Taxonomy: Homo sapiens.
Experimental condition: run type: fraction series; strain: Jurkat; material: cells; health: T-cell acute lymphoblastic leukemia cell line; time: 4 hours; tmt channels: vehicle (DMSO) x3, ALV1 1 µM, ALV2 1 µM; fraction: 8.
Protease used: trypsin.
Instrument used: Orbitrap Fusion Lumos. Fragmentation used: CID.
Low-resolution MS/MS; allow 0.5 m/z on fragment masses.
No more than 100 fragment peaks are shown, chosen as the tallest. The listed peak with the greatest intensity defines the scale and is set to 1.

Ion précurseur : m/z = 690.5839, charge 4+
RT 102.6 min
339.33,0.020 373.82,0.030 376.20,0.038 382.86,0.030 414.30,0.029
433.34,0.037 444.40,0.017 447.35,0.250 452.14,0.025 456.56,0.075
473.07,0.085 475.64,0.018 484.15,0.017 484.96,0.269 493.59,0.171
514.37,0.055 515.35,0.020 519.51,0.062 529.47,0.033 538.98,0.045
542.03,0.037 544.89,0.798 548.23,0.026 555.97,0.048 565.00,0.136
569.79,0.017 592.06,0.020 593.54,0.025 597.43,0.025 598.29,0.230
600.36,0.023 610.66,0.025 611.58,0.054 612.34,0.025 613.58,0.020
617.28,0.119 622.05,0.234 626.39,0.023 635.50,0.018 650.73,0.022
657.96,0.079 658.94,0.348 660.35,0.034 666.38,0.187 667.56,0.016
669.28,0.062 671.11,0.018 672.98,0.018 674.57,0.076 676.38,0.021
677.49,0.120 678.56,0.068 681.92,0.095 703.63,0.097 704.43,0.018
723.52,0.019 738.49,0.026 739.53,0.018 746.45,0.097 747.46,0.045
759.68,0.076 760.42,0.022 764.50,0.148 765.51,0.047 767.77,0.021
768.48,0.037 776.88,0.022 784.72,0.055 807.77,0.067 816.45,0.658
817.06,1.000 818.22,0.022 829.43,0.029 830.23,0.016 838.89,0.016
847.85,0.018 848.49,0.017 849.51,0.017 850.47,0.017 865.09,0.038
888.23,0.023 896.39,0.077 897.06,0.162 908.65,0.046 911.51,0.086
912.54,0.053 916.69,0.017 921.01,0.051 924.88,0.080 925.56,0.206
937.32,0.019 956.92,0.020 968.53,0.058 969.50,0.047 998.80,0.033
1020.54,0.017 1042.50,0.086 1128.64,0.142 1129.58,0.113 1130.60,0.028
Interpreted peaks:
mz,ion
433.34,y2 +GK[TMT6plex]
473.07,y7^2
622.05,y10^2 +GQL
703.63,y11^2 +Y
816.45,y13^2 +PE
544.89,y13^3
598.29,y14^3 +C[Carbamidomethyl]
666.38,y16^3 +FG
514.37,b3 +[TMT6plex]-GNL
677.49,b4 +Y
764.50,b5 +S
911.51,b6 +F
968.53,b7 +G
484.96,b7^2
1128.64,b8 +C[Carbamidomethyl]
565.00,b8^2
746.45,b5-H2O
617.28,y15^3 or y4-H2O
515.35,b3+i
678.56,b4+i
765.51,b5+i
912.54,b6+i
1129.58,b8+i
Suggested sequence: [TMT6plex]-GNLYSFGC[Carbamidomethyl]PEYGQLGHN[Deamidated]SDGK[TMT6plex] (good, 85%); or [TMT6plex]-GNLYSFGC[Carbamidomethyl]PEYGQ[Deamidated]LGHNSDGK[TMT6plex] (speculative, 5%)
The fragments leave the site open.
Explained intensity: 46%
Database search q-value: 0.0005
Protein match: Protein RCC2 (RCC2, Q9P258)
Position in protein: 273-293
Neutral mass: 2758.306 Da